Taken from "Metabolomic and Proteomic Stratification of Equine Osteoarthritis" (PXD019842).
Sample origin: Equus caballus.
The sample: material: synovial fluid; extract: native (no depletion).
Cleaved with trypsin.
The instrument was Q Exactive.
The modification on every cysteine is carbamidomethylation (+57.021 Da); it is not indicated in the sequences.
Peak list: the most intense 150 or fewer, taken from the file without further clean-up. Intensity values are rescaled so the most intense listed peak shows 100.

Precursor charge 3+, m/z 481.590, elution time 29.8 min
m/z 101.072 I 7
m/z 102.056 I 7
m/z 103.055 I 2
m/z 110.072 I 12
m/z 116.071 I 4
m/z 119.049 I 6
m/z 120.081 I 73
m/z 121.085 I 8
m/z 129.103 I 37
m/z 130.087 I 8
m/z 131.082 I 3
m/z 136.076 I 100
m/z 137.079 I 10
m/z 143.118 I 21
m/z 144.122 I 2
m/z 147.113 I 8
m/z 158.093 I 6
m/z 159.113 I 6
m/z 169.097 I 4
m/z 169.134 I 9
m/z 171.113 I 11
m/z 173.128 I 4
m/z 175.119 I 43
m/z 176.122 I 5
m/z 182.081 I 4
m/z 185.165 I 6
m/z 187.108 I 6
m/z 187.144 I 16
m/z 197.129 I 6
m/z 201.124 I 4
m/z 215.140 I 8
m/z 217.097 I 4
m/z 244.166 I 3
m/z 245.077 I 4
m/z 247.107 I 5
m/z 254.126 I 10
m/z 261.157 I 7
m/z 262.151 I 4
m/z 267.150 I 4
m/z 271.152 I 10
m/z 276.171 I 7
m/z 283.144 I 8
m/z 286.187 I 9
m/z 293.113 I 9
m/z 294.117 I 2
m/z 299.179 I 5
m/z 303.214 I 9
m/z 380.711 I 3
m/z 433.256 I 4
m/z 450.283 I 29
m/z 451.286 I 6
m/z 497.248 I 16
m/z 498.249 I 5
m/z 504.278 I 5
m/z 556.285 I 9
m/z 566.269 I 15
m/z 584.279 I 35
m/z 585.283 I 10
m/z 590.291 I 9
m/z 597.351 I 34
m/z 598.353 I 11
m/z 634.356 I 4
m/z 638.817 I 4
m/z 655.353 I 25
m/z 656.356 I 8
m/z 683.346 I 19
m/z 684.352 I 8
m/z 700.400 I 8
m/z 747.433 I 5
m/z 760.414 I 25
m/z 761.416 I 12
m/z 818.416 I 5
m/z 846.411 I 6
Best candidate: NRPESVYFFKR (high, 99%)
Modified residues: none
Formula: C67H99N19O17
Theoretical neutral mass: 1441.7466 Da
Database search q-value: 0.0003
Taxon: Equus caballus
Measured neutral mass: 1441.748 Da
Peaks accounted for: 175.119 y1+ +R, 303.214 y2+ +K, 450.283 y3+ +F, 597.351 y4+ +F, 299.179 y4++, 760.414 y5+ +Y, 380.711 y5++, 271.152 b2+ +NR, 497.248 b4+ +PE, 584.279 b5+ +S, 683.346 b6+ +V, 846.411 b7+ +Y, 158.093 y1-NH3+, 286.187 y2-NH3+, 433.256 y3-NH3+, 254.126 b2-NH3+, 566.269 b5-H2O+, 556.285 a5+, 655.353 a6+, 818.416 a7+, 159.113 int. SV-CO, 169.097 int. SV-H2O, 187.108 int. SV, 276.171 int. FK, 102.056 imm. E, 120.081 imm. F, 136.076 imm. Y, 121.085 imm. F isotope, 137.079 imm. Y isotope, 176.122 y1+ isotope, 451.286 y3+ isotope, 498.249 b4+ isotope, 585.283 b5+ isotope, 598.353 y4+ isotope, 656.356 a6+ isotope, 684.352 b6+ isotope, 761.416 y5+ isotope